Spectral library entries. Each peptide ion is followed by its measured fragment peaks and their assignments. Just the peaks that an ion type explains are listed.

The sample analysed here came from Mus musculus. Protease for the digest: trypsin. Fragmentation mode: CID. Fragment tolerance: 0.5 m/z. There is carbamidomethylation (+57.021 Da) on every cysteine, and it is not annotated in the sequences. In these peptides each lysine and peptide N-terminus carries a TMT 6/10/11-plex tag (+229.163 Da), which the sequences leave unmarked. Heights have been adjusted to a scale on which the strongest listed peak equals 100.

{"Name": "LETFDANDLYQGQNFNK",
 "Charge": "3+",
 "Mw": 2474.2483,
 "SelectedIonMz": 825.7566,
 "masses": [993.83,706.61,624.94,919.96,490.33,614.51,936.34,1248.52,751.37,799.08,1249.55,568.52,637.33,937.42,376.29,1064.42,819.87,1135.38,1411.55,532.77,605.88,1065.47,1136.41,638.37,752.39,491.47,1047.40,863.10,1540.72,473.18,1539.64,720.28,911.03,734.24,879.36,835.35,770.42,1227.53,1020.38,906.34,862.30,728.50,1050.53,880.31,907.32],
 "heights": [100,71,49,43,42,32,30,25,24,23,23,22,22,17,17,16,13,13,13,12,10,9,8,8,8,7,7,6,6,6,6,6,6,6,6,6,6,5,5,5,5,4,4,3,3],
 "assignment": ["b15(2+)","b10(2+)","b9(2+)","b14(2+)","y2","y8(2+)","y6","b9","y4","b12(2+)","b9 M+1","b8(2+)","y3","y6 M+1","y1 or y4(2+)","y7","p-H2O(3+)","b8","b10","y7(2+)","y8-NH3(2+)","y7 M+1","b8 M+1","y3 M+1","y4 M+1","y2 M+1","y7-NH3","b13(2+)","b11 M+1","y2-NH3","b11","b4","b14-H2O(2+)","y4-NH3","y5","b5","b11(2+)","y8","b7","b6","y5-NH3","y10(2+)","b16(2+)","y5 M+1","b6 M+1"]}
Certainty: almost certain